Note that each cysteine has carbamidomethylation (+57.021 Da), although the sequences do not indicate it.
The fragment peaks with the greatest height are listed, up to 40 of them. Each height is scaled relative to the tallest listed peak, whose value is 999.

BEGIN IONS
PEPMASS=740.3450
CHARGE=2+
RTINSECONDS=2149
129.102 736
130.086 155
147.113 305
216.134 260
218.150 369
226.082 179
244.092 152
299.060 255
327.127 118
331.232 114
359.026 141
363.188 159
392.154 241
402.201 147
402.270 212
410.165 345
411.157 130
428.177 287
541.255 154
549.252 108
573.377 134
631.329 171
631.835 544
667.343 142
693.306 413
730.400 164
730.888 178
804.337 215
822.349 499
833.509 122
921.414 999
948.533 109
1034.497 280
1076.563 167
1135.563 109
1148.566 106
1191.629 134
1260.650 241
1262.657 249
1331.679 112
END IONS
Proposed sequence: ENTTIVEGSGETDK
Estimated probability: 99%
PTMs: none | Molecular formula: C59H98N16O28 | Precursor error: +1.2 ppm | Intensity explained: 50% | Backbone bonds with an ion: 9 of 13 | Observed mass: 1478.675 Da | Residues the ladder does not order: E1-N2, G8-S9, G10-E11, T12-D13
Peak annotations: 129.102 = y1-H2O; 130.086 = y1-NH3; 147.113 = y1; 226.082 = b2-H2O; 244.092 = b2; 327.127 = b3-H2O; 363.188 = y3; 428.177 = b4-H2O; 541.255 = b5-H2O; 549.252 = y5; 693.306 = y7; 804.337 = y8-H2O; 822.349 = y8; 921.414 = y9; 1034.497 = y10; 1135.563 = y11

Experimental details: The sample material stems from Bacillus atrophaeus ATCC 9372. Sample conditions: strain: ATCC 9372; material: spores; extract: SDS-PAGE single band, trypsin digest. Enzymatic digestion was performed using trypsin. Data acquired on Q Exactive HF.